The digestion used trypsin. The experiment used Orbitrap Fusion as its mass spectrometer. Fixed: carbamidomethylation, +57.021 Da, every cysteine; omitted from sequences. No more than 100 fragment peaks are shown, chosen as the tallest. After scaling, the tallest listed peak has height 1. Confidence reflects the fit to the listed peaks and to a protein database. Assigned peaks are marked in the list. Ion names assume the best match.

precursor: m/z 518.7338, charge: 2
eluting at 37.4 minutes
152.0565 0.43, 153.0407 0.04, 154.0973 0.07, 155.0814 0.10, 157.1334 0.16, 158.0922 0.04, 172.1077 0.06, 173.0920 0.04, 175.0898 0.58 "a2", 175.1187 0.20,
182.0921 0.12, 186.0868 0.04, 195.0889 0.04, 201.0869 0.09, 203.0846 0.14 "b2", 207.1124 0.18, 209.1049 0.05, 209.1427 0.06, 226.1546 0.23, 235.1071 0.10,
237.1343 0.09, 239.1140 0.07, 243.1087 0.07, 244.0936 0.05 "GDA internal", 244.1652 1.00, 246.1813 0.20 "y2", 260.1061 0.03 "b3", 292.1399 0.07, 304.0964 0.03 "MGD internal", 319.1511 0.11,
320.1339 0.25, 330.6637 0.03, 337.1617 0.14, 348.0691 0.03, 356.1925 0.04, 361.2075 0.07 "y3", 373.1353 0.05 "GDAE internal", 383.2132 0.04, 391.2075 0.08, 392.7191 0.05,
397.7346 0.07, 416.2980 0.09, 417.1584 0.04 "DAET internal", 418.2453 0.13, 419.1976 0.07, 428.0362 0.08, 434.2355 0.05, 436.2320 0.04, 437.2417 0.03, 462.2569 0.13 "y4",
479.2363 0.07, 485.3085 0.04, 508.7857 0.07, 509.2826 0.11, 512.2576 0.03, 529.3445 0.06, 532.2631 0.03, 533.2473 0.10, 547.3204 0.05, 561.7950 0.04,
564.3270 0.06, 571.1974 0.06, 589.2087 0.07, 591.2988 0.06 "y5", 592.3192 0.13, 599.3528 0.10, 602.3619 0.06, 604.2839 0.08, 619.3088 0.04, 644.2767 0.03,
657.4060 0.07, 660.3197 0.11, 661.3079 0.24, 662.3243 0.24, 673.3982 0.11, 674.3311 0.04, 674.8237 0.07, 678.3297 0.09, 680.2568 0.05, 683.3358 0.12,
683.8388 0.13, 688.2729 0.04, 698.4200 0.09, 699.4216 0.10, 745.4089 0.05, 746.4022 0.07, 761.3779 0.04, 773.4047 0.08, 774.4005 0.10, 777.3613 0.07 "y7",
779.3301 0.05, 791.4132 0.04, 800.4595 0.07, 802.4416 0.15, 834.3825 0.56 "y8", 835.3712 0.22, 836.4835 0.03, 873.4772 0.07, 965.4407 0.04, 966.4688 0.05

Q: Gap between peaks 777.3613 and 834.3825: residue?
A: They sit 57.0212 apart, and that matches glycine (G) (residue mass 57.0215).

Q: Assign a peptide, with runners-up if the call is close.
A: AMGDAETDVK (high)
Probably mixed in: QAHVNAGLPK (2+, m/z 517.79): y2 244.1652, b3 337.1617, b4 436.2320, y5 485.3085, y6 599.3528, b7 678.3297, y7 698.4200, b8 791.4132